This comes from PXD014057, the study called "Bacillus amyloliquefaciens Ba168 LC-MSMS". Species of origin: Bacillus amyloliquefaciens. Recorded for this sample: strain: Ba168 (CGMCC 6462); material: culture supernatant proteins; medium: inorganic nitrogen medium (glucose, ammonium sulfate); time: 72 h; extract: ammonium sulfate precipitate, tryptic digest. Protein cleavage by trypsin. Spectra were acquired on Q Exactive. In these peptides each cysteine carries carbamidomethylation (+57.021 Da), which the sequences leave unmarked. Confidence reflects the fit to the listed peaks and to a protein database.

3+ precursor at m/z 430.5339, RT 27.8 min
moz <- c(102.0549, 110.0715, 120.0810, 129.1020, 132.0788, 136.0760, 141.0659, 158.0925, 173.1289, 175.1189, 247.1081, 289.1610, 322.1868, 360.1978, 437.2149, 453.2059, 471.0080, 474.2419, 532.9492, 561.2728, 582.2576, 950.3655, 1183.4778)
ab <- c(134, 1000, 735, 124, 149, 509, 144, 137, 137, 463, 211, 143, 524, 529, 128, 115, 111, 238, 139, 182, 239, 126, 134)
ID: DSLHEFSNANR, probability 99%
PTMs: none
Mass error: +0.2 ppm
Share of listed intensity explained: 62%
From protein: GatB/YqeY domain-containing protein (BKP66_12810, A0AAP3YBM0)
Order not fixed by the main ion series: D1-H4
Fragment ions: y1 +R at 175.1189 | y2 +N at 289.1610 | y3 +A at 360.1978 | y4 +N at 474.2419 | y5 +S at 561.2728 | b4 at 453.2059 | b5 +E at 582.2576 | y1-NH3 at 158.0925 | Imm-E at 102.0549 | Imm-H at 110.0715 | Imm-F at 120.0810